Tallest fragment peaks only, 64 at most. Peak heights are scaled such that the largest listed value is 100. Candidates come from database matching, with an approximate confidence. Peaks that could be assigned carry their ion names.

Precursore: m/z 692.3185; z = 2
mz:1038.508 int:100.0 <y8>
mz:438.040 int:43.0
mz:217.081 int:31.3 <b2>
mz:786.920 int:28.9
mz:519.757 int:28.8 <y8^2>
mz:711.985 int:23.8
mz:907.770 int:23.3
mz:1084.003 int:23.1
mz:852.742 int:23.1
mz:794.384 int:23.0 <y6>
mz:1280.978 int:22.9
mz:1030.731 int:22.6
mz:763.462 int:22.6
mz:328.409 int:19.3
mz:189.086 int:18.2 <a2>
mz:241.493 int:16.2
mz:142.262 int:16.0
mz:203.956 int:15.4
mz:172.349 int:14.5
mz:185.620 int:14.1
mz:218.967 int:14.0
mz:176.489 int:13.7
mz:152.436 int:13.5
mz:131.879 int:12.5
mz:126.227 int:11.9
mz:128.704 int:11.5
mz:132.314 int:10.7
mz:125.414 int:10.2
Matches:
- SEEPFFLEEEK (fairly confident)
Formula: C63H90N12O23 | Theoretical neutral mass: 1382.6242 Da | Bond coverage: 3 of 10 | Neutral mass: 1382.622 Da | Residues whose order the peaks leave open: S1-E2, P4-F5, F6-K11

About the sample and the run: The specimen is from Arabidopsis thaliana. Experimental condition: strain: Col-0; extract: anti-YFP co-immunoprecipitate. Proteins were digested with trypsin. The instrument was Q Exactive. The software merged each recognised isotope cluster into one peak at charge 1.